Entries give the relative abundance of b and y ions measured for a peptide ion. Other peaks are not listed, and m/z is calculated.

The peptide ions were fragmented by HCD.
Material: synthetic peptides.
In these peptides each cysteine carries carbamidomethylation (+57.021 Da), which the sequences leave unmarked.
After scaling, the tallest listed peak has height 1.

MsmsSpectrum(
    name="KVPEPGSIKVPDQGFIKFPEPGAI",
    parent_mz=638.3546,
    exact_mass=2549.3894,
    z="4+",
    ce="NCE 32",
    Mz=np.array([132.102,203.139,228.171,260.160,325.223,357.213,404.732,454.266,478.265,518.313,581.654,583.309,608.340,624.353,656.703,667.367,688.383,695.372,716.893,730.377,732.068,783.426,790.428,807.106,808.105,808.456,846.970,858.472,871.977,911.017,936.551,971.556,1035.620,1049.073,1097.599]),
    abundance=np.array([1.000,0.389,0.407,0.056,0.019,0.981,0.037,0.222,0.019,0.130,0.037,0.074,0.037,0.130,0.185,0.019,0.037,0.037,0.167,0.056,0.315,0.167,0.167,0.037,0.019,0.222,0.093,0.130,0.130,0.037,0.037,0.074,0.056,0.037,0.056]),
    ion=["y_1","y_2","b_2","y_3","b_3","y_4","b_8(2+)","b_4","b_14(3+)","b_10(2+)","y_16(3+)","y_6","b_6","b_12(2+)","b_18(3+)","y_19(3+)","b_13(2+)","b_7","b_14(2+)","y_7","b_20(3+)","b_22(3+)","b_15(2+)","b_23(3+)","y_23(3+)","b_8","b_16(2+)","y_8","y_16(2+)","b_17(2+)","b_9","y_9","b_10","y_20(2+)","b_20(2+)"]
)

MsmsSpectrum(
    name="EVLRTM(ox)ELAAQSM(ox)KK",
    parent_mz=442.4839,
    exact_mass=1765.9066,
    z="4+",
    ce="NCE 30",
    Mz=np.array([147.113,229.118,255.141,275.208,319.171,354.689,373.697,390.208,446.750,475.911,494.760,509.275,511.271,513.606,546.629,584.789,635.312,637.334,673.343,708.371,746.387,779.408,892.492]),
    abundance=np.array([0.521,0.085,0.070,0.169,0.155,0.535,0.042,1.000,0.338,0.817,0.028,0.732,0.282,0.521,0.056,0.056,0.085,0.437,0.028,0.620,0.028,0.535,0.042]),
    ion=["y_1","b_2","y_4(2+)","y_2","y_5(2+)","y_6(2+)","b_6(2+)","y_7(2+)","y_8(2+)","y_12(3+)","b_8(2+)","y_4","y_9(2+)","y_13(3+)","y_14(3+)","y_10(2+)","y_11(2+)","y_5","b_12(2+)","y_6","b_6","y_7","y_8"]
)

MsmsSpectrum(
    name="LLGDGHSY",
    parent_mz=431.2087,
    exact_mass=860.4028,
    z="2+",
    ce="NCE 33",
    Mz=np.array([182.081,227.175,269.113,406.172,463.194,578.221,593.304,635.242,680.336,748.326]),
    abundance=np.array([0.520,0.240,0.100,0.220,0.220,0.090,0.040,1.000,0.040,0.400]),
    ion=["y_1","b_2","y_2","y_3","y_4","y_5","b_6","y_6","b_7","y_7"]
)

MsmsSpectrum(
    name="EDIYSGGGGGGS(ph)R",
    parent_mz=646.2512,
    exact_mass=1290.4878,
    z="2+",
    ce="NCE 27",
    Mz=np.array([175.119,245.077,358.161,456.160,467.674,570.203,608.256,627.225,684.246,771.278,934.341,1162.453]),
    abundance=np.array([0.040,0.630,0.490,0.040,0.090,0.110,0.060,0.200,0.540,1.000,0.630,0.160]),
    ion=["y_1","b_2","b_3","y_4","y_10(2+)","y_6","b_5","y_7","y_8","y_9","y_10","y_12"]
)

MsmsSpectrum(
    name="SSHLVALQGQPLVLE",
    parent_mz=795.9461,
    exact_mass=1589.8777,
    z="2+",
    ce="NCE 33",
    Mz=np.array([148.060,261.145,312.130,354.706,360.213,418.735,425.214,447.246,473.297,511.275,524.283,559.801,570.350,595.320,616.343,665.878,708.404,836.462,893.484,1021.543,1118.595,1231.679,1330.748]),
    abundance=np.array([0.330,1.000,0.430,0.060,0.120,0.320,0.660,0.160,0.010,0.390,0.740,0.390,0.400,0.710,0.080,0.020,0.510,0.310,0.160,0.770,0.020,0.130,0.080]),
    ion=["y_1","y_2","b_3","b_7(2+)","y_3","b_8(2+)","b_4","b_9(2+)","y_4","b_10(2+)","b_5","b_11(2+)","y_5","b_6","b_12(2+)","b_13(2+)","b_7","b_8","b_9","b_10","b_11","b_12","b_13"]
)

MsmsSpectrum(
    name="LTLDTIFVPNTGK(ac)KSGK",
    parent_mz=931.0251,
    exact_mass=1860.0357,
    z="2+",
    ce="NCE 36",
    Mz=np.array([204.134,215.139,291.166,419.261,443.250,544.298,589.367,646.388,747.436,861.479,958.532,1057.600,1204.668,1317.753]),
    abundance=np.array([0.030,0.260,0.030,0.110,0.080,0.090,0.030,0.110,0.090,0.060,1.000,0.170,0.160,0.060]),
    ion=["y_2","b_2","y_3","y_4","b_4","b_5","y_5","y_6","y_7","y_8","y_9","y_10","y_11","y_12"]
)

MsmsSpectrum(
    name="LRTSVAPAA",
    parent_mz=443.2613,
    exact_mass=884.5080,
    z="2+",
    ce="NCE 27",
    Mz=np.array([161.092,258.145,314.692,329.182,363.219,398.737,557.341,628.378,796.468]),
    abundance=np.array([0.020,0.450,0.050,0.030,0.170,0.020,0.100,1.000,0.070]),
    ion=["y_2","y_3","b_6(2+)","y_4","b_7(2+)","b_8(2+)","b_5","b_6","b_8"]
)

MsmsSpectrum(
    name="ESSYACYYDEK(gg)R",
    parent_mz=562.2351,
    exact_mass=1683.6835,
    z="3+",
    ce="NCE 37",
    Mz=np.array([175.119,217.082,412.698,417.257,467.177,494.230,538.214,546.299,574.245,661.326,824.390,987.453,1147.484,1218.521]),
    abundance=np.array([0.310,0.030,0.030,0.420,0.020,0.020,0.020,0.550,0.050,0.960,1.000,0.700,0.130,0.120]),
    ion=["y_1","b_2","y_5(2+)","y_2","b_4","y_6(2+)","b_5","y_3","y_7(2+)","y_4","y_5","y_6","y_7","y_8"]
)

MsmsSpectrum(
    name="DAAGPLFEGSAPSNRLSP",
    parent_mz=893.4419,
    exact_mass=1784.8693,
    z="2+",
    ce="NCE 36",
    Mz=np.array([116.071,187.071,203.103,258.108,315.130,412.183,472.288,525.267,586.331,631.312,672.335,673.363,736.381,764.891,770.416,841.453,928.485,985.506,1114.549,1261.617,1374.701,1471.754,1528.775]),
    abundance=np.array([0.110,0.270,0.100,0.130,0.140,0.060,0.050,0.090,0.050,0.020,0.070,0.130,0.030,0.010,0.920,0.320,0.230,1.000,0.720,0.440,0.060,0.040,0.020]),
    ion=["y_1","b_2","y_2","b_3","b_4","b_5","y_4","b_6","y_5","y_12(2+)","b_7","y_6","y_14(2+)","y_15(2+)","y_7","y_8","y_9","y_10","y_11","y_12","y_13","y_14","y_15"]
)

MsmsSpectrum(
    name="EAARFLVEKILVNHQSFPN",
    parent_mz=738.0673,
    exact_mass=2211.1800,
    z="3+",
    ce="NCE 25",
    Mz=np.array([133.061,230.114,377.182,579.338,635.880,685.414,688.378,729.331,787.446,810.965,843.374,874.994,916.489,918.510,942.443,992.044,1044.584,1055.527,1168.611]),
    abundance=np.array([0.020,1.000,0.080,0.080,0.040,0.020,0.040,0.010,0.030,0.030,0.020,0.050,0.030,0.080,0.030,0.570,0.020,0.020,0.010]),
    ion=["y_1","y_2","y_3","b_10(2+)","b_11(2+)","b_12(2+)","b_6","y_6","b_7","b_14(2+)","y_7","b_15(2+)","b_8","b_16(2+)","y_8","b_17(2+)","b_9","y_9","y_10"]
)

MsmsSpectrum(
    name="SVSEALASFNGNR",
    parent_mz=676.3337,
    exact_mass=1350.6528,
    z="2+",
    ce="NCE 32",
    Mz=np.array([175.119,187.108,274.140,289.162,346.183,383.186,403.182,460.226,474.219,587.304,607.295,658.341,694.327,765.364,878.448,949.485,1078.528,1165.560]),
    abundance=np.array([0.040,0.260,0.080,0.020,0.070,0.050,0.050,0.110,0.090,0.020,0.200,0.010,0.690,1.000,0.530,0.350,0.100,0.330]),
    ion=["y_1","b_2","b_3","y_2","y_3","y_7(2+)","b_4","y_4","b_5","b_6","y_5","b_7","y_6","y_7","y_8","y_9","y_10","y_11"]
)

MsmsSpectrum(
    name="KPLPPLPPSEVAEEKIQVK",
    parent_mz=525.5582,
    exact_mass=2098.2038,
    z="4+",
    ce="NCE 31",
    Mz=np.array([147.113,218.650,226.155,244.166,246.181,267.176,323.718,339.239,372.244,372.734,374.240,436.292,452.917,472.774,485.268,487.324,522.308,533.345,586.830,615.419,630.346,646.429,678.872,727.398,744.461,873.504,944.541,1043.609,1259.684]),
    abundance=np.array([0.110,0.050,0.020,0.010,0.050,0.180,0.030,0.210,0.030,0.050,0.040,0.650,0.080,0.020,1.000,0.060,0.040,0.110,0.030,0.040,0.090,0.730,0.680,0.850,0.040,0.040,0.080,0.030,0.020]),
    ion=["y_1","b_4(2+)","b_2","y_4(2+)","y_2","b_5(2+)","b_6(2+)","b_3","b_7(2+)","y_6(2+)","y_3","b_4","y_12(3+)","y_8(2+)","y_13(3+)","y_4","y_9(2+)","b_5","y_10(2+)","y_5","y_11(2+)","b_6","y_12(2+)","y_13(2+)","y_6","y_7","y_8","y_9","y_11"]
)